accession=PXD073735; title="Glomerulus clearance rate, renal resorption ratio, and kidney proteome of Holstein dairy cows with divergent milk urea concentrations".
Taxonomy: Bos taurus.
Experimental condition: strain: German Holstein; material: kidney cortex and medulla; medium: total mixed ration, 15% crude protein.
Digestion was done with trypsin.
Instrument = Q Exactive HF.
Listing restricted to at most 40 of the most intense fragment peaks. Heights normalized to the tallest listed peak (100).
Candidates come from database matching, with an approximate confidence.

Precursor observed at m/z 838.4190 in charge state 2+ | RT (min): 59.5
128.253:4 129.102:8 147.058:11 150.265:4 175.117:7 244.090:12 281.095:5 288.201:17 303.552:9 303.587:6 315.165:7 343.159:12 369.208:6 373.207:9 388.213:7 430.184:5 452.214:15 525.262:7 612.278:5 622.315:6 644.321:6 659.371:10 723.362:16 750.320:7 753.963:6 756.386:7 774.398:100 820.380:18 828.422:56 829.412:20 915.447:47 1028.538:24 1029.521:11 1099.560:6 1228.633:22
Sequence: SSC[+71.0371]VSLLSPSPSGDIR, highly likely, 90%
Mods: propionamide on C3
Chemical formula: C69H118N20O26S
Calculated monoisotopic mass: 1674.8247 Da
Precursor error: -0.7 ppm
Intensity explained: 40%
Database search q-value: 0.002
Protein: Endoglin (ENG, A0AAF6DM78)
Protein's organism: Bos taurus
Neutral mass: 1674.823 Da
Assignments:
175.117: y_1
288.201: y_2
430.184: b_4-H2O
644.321: y_6
828.422: y_8
829.412: precursor-H2O 2+
915.447: y_9
1028.538: y_10
1228.633: y_12